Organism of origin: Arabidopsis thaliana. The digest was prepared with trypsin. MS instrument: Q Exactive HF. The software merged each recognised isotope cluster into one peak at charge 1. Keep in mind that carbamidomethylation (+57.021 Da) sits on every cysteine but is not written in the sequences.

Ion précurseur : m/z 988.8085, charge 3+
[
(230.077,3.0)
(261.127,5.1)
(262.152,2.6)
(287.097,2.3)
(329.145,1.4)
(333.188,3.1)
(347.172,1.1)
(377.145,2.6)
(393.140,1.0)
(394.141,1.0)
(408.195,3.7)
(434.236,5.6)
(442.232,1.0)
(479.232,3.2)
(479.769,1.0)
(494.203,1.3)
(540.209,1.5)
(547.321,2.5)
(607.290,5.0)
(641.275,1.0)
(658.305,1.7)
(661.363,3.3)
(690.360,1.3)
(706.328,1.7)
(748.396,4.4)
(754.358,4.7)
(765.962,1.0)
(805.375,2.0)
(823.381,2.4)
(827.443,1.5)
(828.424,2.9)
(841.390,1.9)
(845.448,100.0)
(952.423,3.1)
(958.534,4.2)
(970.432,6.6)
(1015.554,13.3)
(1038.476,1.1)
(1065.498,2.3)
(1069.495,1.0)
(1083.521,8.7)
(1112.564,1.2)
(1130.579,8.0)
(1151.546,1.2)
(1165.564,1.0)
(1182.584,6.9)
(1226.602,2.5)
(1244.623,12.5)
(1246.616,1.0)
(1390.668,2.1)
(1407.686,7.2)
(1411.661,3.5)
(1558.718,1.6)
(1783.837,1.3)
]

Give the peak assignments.
230.077: internal ND, 261.127: b2, 262.152: y2, 329.145: internal VND, 333.188: y3, 347.172: internal FAQ, 377.145: internal NDF, 408.195: b3, 434.236: y4, 442.232: internal LVND, 479.232: b4, 479.769: y9++, 540.209: internal NDFY, 547.321: y5, 607.290: b5, 661.363: y6, 690.360: b6-CH4SO, 748.396: y7, 754.358: b6, 823.381: b7-H2O, 827.443: y8-H2O, 828.424: y8-NH3, 841.390: b7, 845.448: y8, 952.423: b8-H2O, 958.534: y9, 970.432: b8, 1015.554: y10, 1065.498: b9-H2O, 1083.521: b9, 1112.564: y11-NH3, 1165.564: b10-NH3, 1182.584: b10, 1226.602: y12-NH3, 1411.661: b12, 1558.718: b13

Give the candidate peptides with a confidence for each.
LM(+15.99)FAQFSELVNDFYNNGLPSNLTASR
Estimated confidence: secure, 99%
Next best: none close